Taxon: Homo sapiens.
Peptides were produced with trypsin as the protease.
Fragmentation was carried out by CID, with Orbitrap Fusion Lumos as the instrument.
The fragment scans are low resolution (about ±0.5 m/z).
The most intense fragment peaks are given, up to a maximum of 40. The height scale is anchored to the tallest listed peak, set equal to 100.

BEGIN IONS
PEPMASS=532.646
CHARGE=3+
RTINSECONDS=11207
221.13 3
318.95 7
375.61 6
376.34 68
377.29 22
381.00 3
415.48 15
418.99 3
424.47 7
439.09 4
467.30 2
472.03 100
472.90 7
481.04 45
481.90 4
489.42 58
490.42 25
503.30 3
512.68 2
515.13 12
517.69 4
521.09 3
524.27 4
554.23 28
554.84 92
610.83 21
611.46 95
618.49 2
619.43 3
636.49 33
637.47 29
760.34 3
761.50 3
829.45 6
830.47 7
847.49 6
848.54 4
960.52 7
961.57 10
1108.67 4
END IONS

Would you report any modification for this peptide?
Yes, namely a TMT 6/10/11-plex tag on the N-terminus, carbamidomethylation on C3 and a TMT 6/10/11-plex tag on K10.

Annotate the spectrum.
376.34 → y1
489.42 → y2
636.49 → y3
318.95 → y3++
418.99 → y5++
760.34 → b5
381.00 → b5++
847.49 → b6
424.47 → b6++
960.52 → b7
481.04 → b7++
554.23 → b8++
618.49 → y3-H2O
619.43 → y3-NH3
829.45 → b6-H2O
415.48 → b6-H2O++
472.03 → b7-H2O++
610.83 → b9++ or y8-H2O++
377.29 → y1 isotope
490.42 → y2 isotope

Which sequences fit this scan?
(+229.16)-GAC(+57.02)LESLFLK(+229.16) 99%

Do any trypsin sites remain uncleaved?
It has none.

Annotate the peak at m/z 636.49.
At m/z 636.49: y3, corresponding to the last 3 residues (FLK), charge 1+.

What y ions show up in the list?
y1, y2, y3 and y5.

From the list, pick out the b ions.
b5, b6, b7 and b8.